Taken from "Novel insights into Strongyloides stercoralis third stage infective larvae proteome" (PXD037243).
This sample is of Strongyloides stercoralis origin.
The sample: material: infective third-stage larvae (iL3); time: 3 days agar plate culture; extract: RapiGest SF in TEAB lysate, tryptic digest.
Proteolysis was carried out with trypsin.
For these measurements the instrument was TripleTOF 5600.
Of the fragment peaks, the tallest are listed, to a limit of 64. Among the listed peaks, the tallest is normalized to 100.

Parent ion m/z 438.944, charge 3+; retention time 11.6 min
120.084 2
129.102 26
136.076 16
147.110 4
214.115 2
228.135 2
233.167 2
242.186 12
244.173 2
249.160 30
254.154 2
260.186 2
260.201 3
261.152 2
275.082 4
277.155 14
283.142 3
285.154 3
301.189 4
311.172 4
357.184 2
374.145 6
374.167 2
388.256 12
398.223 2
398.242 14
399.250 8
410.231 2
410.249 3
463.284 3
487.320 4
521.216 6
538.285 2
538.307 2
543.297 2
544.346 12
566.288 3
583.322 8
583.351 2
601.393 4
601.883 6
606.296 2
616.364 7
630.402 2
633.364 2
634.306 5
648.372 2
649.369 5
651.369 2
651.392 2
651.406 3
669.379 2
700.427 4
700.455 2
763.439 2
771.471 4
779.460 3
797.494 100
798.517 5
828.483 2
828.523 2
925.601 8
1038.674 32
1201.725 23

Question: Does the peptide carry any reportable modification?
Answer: No, none to report.

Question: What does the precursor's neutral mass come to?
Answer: The expression (m/z − 1.00728) × 3 evaluates to 1313.810 Da.

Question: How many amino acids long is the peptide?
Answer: Number of residues: 13.

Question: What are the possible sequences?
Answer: LYLKPGVGVGALK
Chance of being right: 0.99

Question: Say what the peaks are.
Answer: 129.102 = y1-H2O; 136.076 = imm Y; 228.135 = int. VGA; 242.186 = y2-H2O; 249.160 = a2; 260.201 = y2; 277.155 = b2; 285.154 = int. GVGA; 311.172 = int. PGVG; 388.256 = y4; 399.250 = y9^2; 487.320 = y5; 544.346 = y6; 700.427 = y8; 771.471 = b7; 797.494 = y9; 828.483 = b8; 925.601 = y10; 1038.674 = y11; 1201.725 = y12

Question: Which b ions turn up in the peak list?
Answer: b2, b7 and b8.

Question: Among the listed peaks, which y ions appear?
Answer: y2, y4, y5, y6, y8, y9, y10, y11 and y12.